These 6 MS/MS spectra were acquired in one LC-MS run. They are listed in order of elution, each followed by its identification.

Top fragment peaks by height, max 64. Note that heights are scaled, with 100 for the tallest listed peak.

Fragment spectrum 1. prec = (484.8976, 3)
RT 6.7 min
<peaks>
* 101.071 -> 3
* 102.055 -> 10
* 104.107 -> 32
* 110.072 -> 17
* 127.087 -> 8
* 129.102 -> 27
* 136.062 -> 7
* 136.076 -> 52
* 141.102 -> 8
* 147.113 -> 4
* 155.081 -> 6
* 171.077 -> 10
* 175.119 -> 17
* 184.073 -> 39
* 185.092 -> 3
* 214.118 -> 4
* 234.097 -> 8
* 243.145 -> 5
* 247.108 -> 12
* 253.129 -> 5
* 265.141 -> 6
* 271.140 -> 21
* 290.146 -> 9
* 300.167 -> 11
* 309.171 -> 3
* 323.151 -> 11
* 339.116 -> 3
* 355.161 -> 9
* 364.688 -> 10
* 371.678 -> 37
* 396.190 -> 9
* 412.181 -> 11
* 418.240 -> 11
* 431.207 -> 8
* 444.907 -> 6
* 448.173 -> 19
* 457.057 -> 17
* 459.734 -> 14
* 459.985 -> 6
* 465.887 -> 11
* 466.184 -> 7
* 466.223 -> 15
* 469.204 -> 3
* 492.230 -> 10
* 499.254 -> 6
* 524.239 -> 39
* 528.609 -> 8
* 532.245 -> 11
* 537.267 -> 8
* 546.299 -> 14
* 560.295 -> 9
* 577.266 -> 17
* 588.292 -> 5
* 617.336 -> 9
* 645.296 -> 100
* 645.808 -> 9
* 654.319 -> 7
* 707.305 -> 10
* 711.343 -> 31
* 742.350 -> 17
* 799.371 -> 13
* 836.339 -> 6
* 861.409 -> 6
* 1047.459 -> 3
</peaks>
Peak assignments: y1 +R = 175.119 | y2 +D = 290.146 | y3 +K = 418.240 | y4 +Q = 546.299 | y5 +A = 617.336 | y5++ = 309.171 | y7 +DE = 861.409 | y7++ = 431.207 | y9 +AD = 1047.459 | y9++ = 524.239 | b5 = 707.305 | b6 +E = 836.339 | y4-NH3++ = 265.141 | y5-H2O++ = 300.167 | y6-H2O++ = 364.688 | Q immonium = 101.071 | E immonium = 102.055 | Y immonium = 136.076
Sequences that fit:
* YK(gg)ADDEAQKDR - confident, 99%

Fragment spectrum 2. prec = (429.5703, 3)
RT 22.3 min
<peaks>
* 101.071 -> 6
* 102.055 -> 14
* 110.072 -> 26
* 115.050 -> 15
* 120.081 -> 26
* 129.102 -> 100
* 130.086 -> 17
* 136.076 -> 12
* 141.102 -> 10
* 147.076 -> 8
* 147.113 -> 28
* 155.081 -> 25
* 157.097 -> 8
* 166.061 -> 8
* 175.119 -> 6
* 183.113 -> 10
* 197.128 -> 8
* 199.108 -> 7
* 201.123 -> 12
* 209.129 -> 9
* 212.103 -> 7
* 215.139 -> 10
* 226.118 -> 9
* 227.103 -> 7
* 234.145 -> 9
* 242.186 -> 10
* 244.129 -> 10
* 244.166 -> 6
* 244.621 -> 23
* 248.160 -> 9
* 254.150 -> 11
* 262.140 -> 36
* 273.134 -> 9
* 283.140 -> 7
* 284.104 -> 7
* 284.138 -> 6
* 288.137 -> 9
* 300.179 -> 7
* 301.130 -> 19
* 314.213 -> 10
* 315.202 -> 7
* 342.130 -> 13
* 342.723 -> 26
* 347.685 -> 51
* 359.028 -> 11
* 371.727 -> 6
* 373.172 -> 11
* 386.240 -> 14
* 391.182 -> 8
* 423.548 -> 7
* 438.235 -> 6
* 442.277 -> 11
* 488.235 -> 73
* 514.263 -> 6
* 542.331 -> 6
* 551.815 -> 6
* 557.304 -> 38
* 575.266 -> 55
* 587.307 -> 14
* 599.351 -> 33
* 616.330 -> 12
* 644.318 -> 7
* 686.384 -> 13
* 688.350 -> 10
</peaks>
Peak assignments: y1 +K = 147.113 | y2 +D = 262.140 | y3 +E = 391.182 | y4 +P = 488.235 | y4++ = 244.621 | y5 +S = 575.266 | y5++ = 288.137 | y6 +I = 688.350 | y9++ +KDK(gg) = 587.307 | b2 +LK = 242.186 | b4 +DK(gg) = 599.351 | b4++ = 300.179 | y1-H2O = 129.102 | y1-NH3 = 130.086 | y2-H2O = 244.129 | y3-H2O = 373.172 | int. PED = 342.130 | E immonium = 102.055
Sequences that fit:
* LKDK(gg)ISPEDK - confident, 98%

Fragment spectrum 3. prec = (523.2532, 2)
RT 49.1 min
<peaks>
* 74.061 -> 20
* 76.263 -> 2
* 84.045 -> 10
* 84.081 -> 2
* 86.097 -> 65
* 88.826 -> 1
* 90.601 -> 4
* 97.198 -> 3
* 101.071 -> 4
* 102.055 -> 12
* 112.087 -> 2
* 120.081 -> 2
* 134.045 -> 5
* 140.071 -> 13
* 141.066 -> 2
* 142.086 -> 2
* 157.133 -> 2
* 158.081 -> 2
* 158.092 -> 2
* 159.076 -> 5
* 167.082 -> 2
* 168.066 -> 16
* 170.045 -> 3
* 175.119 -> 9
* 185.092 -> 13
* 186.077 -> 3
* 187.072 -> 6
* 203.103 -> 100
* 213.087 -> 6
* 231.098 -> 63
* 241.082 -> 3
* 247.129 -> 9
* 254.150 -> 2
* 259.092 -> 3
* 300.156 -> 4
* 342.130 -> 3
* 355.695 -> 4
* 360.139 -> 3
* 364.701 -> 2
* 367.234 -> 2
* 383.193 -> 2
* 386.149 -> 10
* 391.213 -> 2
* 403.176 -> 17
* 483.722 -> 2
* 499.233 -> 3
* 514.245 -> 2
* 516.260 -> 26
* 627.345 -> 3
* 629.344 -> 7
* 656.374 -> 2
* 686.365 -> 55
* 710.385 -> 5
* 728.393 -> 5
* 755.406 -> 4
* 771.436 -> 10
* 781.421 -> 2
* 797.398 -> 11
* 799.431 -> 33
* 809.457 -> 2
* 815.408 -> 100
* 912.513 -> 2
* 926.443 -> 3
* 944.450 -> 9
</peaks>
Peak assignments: y1 +R = 175.119 | y2 +C(nem) = 403.176 | y3 +I = 516.260 | y4 +L = 629.344 | y5 +G = 686.365 | y6 +E = 815.408 | y7 +E = 944.450 | b2 +TE = 231.098 | b3 +E = 360.139 | y1-NH3 = 158.092 | y2-NH3 = 386.149 | y3-NH3 = 499.233 | y6-H2O = 797.398 | y7-H2O = 926.443 | b2-H2O = 213.087 | b3-H2O = 342.130 | a1 = 74.061 | a2 = 203.103 | precursor-H2O++ = 514.245 | int. EG-CO = 159.076 | int. EG = 187.072 | int. EE-H2O = 241.082 | int. EE = 259.092 | int. EGL = 300.156 | E-H2O immonium = 84.045 | L/I immonium = 86.097 | E immonium = 102.055 | R-NH3 immonium = 112.087
Sequences that fit:
* TEEGLIC(nem)R - confident, 99%

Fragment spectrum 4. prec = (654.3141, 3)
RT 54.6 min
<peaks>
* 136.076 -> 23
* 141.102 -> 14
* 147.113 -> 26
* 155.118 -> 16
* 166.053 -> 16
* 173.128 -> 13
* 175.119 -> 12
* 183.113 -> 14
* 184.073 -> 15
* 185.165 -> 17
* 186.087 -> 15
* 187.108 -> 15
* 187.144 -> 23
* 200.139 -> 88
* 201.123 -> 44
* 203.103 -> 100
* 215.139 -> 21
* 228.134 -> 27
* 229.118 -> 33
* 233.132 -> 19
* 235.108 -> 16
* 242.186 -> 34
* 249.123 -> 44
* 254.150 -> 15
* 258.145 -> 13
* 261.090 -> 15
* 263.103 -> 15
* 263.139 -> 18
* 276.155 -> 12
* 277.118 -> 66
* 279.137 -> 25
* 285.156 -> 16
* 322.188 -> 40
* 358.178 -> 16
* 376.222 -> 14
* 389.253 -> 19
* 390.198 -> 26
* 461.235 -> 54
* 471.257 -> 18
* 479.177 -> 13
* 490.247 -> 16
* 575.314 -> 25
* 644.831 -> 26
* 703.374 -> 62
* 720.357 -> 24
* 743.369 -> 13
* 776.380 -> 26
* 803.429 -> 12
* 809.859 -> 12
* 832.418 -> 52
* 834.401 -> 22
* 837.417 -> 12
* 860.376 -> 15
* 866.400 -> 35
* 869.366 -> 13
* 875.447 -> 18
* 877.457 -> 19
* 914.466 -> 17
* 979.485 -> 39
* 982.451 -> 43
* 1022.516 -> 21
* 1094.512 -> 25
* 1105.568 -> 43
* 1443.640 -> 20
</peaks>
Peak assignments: y1 +K = 147.113 | y2 +E = 276.155 | y3 +N = 390.198 | y4 +A = 461.235 | y5 +K(gg) = 703.374 | y6 +E = 832.418 | y7 +F = 979.485 | y7++ = 490.247 | y8 +D = 1094.512 | y11 +SDF = 1443.640 | y13++ +FE = 860.376 | b2 +LK = 242.186 | b3 +F = 389.253 | b6 +ESD = 720.357 | b8 +FD = 982.451 | y2-H2O = 258.145 | int. FESD = 479.177
Sequences that fit:
* LKFESDFDFEK(gg)ANEK - confident, 99%

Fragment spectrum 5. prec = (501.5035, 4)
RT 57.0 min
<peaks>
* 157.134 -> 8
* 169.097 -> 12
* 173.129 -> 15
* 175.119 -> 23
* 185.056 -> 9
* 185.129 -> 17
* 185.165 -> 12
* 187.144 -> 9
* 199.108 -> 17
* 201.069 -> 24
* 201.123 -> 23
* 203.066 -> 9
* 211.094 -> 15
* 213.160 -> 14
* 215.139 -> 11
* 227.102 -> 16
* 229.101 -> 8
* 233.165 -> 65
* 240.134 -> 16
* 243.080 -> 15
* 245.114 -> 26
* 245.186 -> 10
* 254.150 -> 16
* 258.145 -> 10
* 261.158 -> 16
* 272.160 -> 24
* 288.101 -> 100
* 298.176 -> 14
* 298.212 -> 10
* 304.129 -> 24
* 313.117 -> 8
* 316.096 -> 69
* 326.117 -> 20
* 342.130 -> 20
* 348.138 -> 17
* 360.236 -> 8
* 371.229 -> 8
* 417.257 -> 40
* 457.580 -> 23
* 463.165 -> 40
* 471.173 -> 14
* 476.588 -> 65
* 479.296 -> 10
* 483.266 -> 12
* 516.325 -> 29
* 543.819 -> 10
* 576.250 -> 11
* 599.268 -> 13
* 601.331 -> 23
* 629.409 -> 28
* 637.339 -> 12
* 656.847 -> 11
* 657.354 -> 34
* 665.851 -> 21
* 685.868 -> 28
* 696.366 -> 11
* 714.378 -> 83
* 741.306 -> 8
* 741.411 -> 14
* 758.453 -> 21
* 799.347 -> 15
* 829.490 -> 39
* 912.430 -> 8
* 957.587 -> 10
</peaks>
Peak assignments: y1 +R = 175.119 | y2 +K(gg) = 417.257 | y3 +V = 516.325 | y4 +L = 629.409 | y5 +E = 758.453 | y6 +A = 829.490 | y7 +K = 957.587 | y7++ = 479.296 | y8++ +E = 543.819 | y9++ +D = 601.331 | y10++ +E = 665.851 | y11++ +P = 714.378 | y11+++ = 476.588 | b2 +SC(nem) = 316.096 | b3 +F = 463.165 | b4 +L = 576.250 | y10-H2O++ = 656.847 | a2 = 288.101 | int. LV-CO = 185.165 | int. PE-CO = 199.108 | int. LV = 213.160 | int. PE = 227.102 | int. FL-CO = 233.165 | int. EK-H2O = 240.134 | int. EK = 258.145 | int. FL = 261.158 | int. PED = 342.130 | int. PEDE = 471.173 | int. PEDEK = 599.268
Sequences that fit:
* SC(nem)FLPEDEKAELVK(gg)R - confident, 99%

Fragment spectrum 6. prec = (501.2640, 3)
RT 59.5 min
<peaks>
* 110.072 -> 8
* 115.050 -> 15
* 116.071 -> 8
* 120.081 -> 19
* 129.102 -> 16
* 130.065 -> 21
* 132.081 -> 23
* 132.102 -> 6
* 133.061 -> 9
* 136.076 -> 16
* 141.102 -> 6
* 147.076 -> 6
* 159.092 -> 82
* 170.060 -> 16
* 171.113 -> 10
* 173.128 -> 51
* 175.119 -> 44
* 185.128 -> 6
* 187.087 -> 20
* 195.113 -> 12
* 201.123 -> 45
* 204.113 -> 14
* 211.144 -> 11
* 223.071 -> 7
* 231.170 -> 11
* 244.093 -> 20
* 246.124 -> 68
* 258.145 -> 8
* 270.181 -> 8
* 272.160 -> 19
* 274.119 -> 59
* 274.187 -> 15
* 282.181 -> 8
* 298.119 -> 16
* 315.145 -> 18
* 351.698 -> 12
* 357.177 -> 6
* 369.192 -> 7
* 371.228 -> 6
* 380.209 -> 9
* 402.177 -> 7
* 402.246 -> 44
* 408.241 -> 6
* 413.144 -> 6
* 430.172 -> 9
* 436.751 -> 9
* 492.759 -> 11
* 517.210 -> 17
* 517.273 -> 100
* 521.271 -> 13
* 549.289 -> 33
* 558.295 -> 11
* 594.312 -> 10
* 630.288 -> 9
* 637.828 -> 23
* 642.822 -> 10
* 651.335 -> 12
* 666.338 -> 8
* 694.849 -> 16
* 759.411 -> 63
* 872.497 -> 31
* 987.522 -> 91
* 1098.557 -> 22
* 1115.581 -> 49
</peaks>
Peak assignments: y1 +R = 175.119 | y2 +V = 274.187 | y3 +Q = 402.246 | y4 +D = 517.273 | y5 +K(gg) = 759.411 | y5++ = 380.209 | y6 +L = 872.497 | y6++ = 436.751 | y7 +D = 987.522 | y8 +Q = 1115.581 | y8++ = 558.295 | y9++ +W = 651.335 | y10++ +S = 694.849 | b2 +IS = 201.123 | b5 +WQD = 630.288 | y8-NH3 = 1098.557 | y8-H2O++ = 549.289 | y9-NH3++ = 642.822 | b3-H2O = 369.192 | a2 = 173.128 | int. QD = 244.093 | int. SW-CO = 246.124 | int. SW = 274.119 | int. WQ = 315.145 | int. QDL = 357.177 | int. SWQ = 402.177 | int. WQD = 430.172 | W immonium = 159.092
Sequences that fit:
* ISWQDLK(gg)DQVR - confident, 99%

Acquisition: Sample source (organism): Caenorhabditis elegans. Experimental condition: material: whole worms; genotype: wild type; time: day 5 of adulthood; extract: diGly (K-ε-GG) peptide enrichment; treatment: vector RNAi (control). The protease used was trypsin. Run on Q Exactive HF, fragmented with HCD.